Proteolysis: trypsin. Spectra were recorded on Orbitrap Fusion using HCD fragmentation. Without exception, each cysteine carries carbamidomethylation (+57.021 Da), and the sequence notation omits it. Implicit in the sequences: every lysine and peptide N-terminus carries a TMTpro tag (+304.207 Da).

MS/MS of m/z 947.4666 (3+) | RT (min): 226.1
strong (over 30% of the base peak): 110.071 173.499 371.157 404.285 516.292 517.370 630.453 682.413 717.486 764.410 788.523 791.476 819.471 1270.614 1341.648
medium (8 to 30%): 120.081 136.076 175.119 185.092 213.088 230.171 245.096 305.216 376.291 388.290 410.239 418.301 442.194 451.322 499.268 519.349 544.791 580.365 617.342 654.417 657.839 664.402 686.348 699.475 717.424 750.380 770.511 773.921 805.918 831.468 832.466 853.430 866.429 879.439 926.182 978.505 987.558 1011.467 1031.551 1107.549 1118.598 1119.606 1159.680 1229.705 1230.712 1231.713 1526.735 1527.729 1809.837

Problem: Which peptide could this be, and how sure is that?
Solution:
* ITYHPDGPEGQAYEVDFTPPFR	0.99

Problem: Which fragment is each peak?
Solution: {"y1+": 175.12, "y4+": 516.29, "y5+": 617.34, "y6+": 764.41, "y7+": 879.44, "y8+": 978.51, "y9+": 1107.55, "y10+": 1270.61, "y11+": 1341.65, "y13+": 1526.74, "y16+": 1809.84, "y18++": 1011.47, "b1+": 418.30, "b2+": 519.35, "b3+": 682.41, "b4+": 819.47, "b4++": 410.24, "b6+": 1031.55, "b7++": 544.79, "b9++": 657.84, "b10++": 686.35, "b11++": 750.38, "y4-NH3+": 499.27, "b3-H2O+": 664.40, "a3+": 654.42, "a4+": 791.48, "int. PD-CO": 185.09, "int. PD": 213.09, "immonium H": 110.07, "immonium F": 120.08, "immonium Y": 136.08, "intact tag": 305.22, "y13+ 13C": 1527.73}

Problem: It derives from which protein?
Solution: Lysine--tRNA ligase (Kars1, Q99MN1), residues 369 to 390.

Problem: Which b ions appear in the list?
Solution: b1, b2, b3, b4, b6, b7, b9, b10 and b11.